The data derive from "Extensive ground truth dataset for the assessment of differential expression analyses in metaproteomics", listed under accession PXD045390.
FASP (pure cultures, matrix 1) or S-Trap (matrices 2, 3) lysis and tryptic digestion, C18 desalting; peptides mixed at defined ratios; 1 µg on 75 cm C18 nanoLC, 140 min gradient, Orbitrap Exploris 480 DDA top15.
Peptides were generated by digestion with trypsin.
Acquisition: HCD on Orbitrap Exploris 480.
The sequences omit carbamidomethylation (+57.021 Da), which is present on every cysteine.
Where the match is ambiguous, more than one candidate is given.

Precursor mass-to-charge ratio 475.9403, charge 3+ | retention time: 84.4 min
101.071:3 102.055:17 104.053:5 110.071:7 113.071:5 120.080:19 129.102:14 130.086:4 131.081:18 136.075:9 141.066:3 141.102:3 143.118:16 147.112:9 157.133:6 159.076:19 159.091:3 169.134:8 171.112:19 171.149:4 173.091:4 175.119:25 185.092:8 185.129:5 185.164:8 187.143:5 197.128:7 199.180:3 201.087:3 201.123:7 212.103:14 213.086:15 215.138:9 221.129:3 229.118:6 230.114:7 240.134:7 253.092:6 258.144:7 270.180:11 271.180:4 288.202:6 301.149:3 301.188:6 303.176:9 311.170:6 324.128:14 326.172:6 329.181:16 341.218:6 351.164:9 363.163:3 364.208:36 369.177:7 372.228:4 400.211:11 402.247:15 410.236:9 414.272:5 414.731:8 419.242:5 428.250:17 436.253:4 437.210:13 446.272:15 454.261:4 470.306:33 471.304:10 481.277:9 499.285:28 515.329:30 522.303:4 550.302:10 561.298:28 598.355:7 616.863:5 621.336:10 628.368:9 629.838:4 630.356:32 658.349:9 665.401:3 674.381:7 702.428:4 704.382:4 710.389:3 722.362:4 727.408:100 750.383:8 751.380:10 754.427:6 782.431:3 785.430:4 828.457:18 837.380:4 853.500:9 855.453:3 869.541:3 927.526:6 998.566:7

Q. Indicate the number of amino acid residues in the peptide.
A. Length: 14 residues.

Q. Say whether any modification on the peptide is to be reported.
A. Modifications to report: none.

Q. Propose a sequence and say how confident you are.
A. ASAVVAVTPDLVQR
Assignment confidence: very high

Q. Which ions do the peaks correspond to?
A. 175.119: y1+, 303.176: y2+, 402.247: y3+, 515.329: y4+, 630.356: y5+, 727.408: y6+, 364.208: y6++, 828.457: y7+, 414.731: y7++, 927.526: y8+, 998.566: y9+, 159.076: b2+, 230.114: b3+, 329.181: b4+, 428.250: b5+, 499.285: b6+, 598.355: b7+, 710.389: y6-NH3+, 141.066: b2-H2O+, 212.103: b3-H2O+, 311.170: b4-H2O+, 410.236: b5-H2O+, 481.277: b6-H2O+, 131.081: a2+, 301.188: a4+, 143.118: int AV-CO, 171.112: int AV, 185.092: int PD-CO, 201.123: int VT, 213.086: int PD, 229.118: int DL, 240.134: int SAV-H2O, 258.144: int SAV, 270.180: int AVV, 326.172: int PDL, 341.218: int LVQ, 101.071: Q immonium
Further peaks fit a co-eluting peptide: DHAIIAEIDGTIR, charge 3, m/z 475.25; its peaks: 253.092: b2+, 288.202: y2+, 324.128: b3+, 437.210: b4+, 446.272: y4+, 550.302: b5+, 561.298: y5+, 621.336: b6+, 674.381: y6+